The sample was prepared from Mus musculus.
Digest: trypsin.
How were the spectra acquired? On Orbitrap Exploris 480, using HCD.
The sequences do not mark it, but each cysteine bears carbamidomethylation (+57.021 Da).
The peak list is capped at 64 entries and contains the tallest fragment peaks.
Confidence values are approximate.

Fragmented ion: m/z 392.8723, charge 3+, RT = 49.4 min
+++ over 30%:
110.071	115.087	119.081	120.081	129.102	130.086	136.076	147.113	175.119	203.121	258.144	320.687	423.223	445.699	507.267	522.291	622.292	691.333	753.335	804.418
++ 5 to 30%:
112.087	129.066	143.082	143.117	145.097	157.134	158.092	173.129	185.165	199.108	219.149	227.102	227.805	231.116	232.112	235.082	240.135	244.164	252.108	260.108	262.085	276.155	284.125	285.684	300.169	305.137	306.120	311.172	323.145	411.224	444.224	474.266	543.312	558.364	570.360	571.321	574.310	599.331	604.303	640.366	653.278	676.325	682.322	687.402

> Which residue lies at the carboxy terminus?
The residue is lysine (K).

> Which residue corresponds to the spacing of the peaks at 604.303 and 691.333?
Delta = 87.030; match: serine (S) (residue mass 87.032).

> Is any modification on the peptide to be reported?
No modifications to list.

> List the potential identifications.
AAMVLSGEDRK
Match confidence: 0.99

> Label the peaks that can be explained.
112.087 imm R-NH3
115.087 a2
129.102 y1-H2O
130.086 y1-NH3
143.082 b2
147.113 y1
604.303 y5
691.333 y6
804.418 y7

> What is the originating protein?
Splicing regulator SDE2 (Sde2, Q8K1J5), residues 350 to 360.